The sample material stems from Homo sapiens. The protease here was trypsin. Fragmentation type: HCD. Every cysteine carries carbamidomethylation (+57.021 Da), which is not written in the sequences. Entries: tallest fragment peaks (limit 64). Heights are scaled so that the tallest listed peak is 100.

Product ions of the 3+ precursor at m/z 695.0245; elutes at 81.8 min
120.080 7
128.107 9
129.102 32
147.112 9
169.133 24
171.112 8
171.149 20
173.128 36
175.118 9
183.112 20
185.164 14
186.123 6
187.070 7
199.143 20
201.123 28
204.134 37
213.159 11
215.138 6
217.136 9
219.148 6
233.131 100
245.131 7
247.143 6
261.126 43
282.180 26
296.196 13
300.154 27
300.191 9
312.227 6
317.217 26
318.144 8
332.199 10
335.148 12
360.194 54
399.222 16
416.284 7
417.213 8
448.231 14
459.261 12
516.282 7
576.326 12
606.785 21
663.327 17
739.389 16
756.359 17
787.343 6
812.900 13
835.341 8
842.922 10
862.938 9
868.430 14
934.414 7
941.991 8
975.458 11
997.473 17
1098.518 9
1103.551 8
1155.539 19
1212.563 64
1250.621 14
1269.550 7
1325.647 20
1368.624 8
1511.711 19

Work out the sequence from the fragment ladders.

The 3+ precursor at m/z 695.0245 corresponds to a neutral mass of 2082.052 Da.

y series from the C-terminal end, starting value H2O + H+ (19.018):
y1 175.118: +156.100 = R
y2 335.148: +160.030 = C(+57.02)
y3 448.231: +113.083 = L/I
y4 576.326: +128.095 = K
y5 739.389: +163.063 = Y
y6 868.430: +129.041 = E
y7 997.473: +129.043 = E
y8 1098.518: +101.045 = T
y9 1155.539: +57.021 = G
y10 1212.563: +57.024 = G
y11 1325.647: +113.084 = L/I
y? 1511.711: +186.064 = perhaps W, or A + D, or E + G (order unknown)
From the last y ion up to MH+: 571.35 = an unassigned stretch

b ions, from the N-terminus, starting at a proton (1.007):
b2 261.126: +260.119 = perhaps L/I + M(+15.99), or P + Y (order unknown)
b3 360.194: +99.068 = V
b4 459.261: +99.067 = V

Across the two ladders, b 459.261 to the complement of y 1511.711: 113.09 = L/I

The steps fix [260.119]VVL[186.064]LGGTEEYKLCR, where a mass stands for residues that they leave open. Mass does not tell L from I, so L stands for either.

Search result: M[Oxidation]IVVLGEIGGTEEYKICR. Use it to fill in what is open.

260.119 = M[Oxidation]I (calculated 260.119)
186.064 = GE (calculated 186.064)
Its calculated mass is 2082.049 Da, and the precursor gives 2082.052.

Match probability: 0.99
Ion assignments:
233.131 a2+
1212.563 y10+
360.194 b3+
261.126 b2+
300.154 LGE internal
606.785 y10++
171.149 VV-CO internal
1325.647 y11+
199.143 VV internal
1155.539 y9+
1511.711 y13+
756.359 y13++
663.327 y11++
997.473 y7+
739.389 y5+
399.222 VLGE internal
185.164 IV-CO internal
448.231 y3+
868.430 y6+
812.900 y14++
296.196 b3-CH4SO+
335.148 y2+
459.261 b4+
576.326 y4+
213.159 IV internal
332.199 a3+
175.118 y1+
1098.518 y8+
171.112 LG internal
187.070 GE internal
312.227 IVV internal